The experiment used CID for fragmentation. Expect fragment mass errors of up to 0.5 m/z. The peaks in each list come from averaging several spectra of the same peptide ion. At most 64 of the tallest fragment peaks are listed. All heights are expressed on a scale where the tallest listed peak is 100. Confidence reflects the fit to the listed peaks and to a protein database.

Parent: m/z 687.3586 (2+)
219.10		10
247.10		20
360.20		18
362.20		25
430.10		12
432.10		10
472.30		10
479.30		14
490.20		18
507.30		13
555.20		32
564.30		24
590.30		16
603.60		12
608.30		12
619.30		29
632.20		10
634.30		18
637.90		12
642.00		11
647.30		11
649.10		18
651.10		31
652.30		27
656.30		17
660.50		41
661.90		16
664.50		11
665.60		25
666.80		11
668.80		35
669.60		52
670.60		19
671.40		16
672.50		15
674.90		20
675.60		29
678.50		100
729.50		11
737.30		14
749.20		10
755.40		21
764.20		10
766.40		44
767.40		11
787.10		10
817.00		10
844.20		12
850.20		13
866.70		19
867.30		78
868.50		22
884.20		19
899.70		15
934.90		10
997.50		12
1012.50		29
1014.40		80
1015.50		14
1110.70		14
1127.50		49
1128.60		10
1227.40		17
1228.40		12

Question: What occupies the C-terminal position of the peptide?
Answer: Lysine (K).

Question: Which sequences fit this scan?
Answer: VFLFTFEQSQK (confidence 99%)

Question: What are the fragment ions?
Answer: 219.10 -> a2, 247.10 -> b2, 360.20 -> b3, 362.20 -> y3, 479.30 -> a4, 490.20 -> y4, 507.30 -> b4, 564.30 -> y9 2+, 590.30 -> b5-H2O, 608.30 -> b5, 619.30 -> y5, 637.90 -> y10 2+, 678.50 -> p-H2O 2+, 737.30 -> b6-H2O, 755.40 -> b6, 766.40 -> y6, 767.40 -> y6 iso1, 867.30 -> y7, 1012.50 -> b8, 1014.40 -> y8, 1015.50 -> y8 iso1, 1127.50 -> y9, 1128.60 -> y9 iso1

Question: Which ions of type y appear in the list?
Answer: y3, y4, y5, y6, y7, y8, y9 and y10.

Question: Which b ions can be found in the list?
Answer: b2, b3, b4, b5, b6 and b8.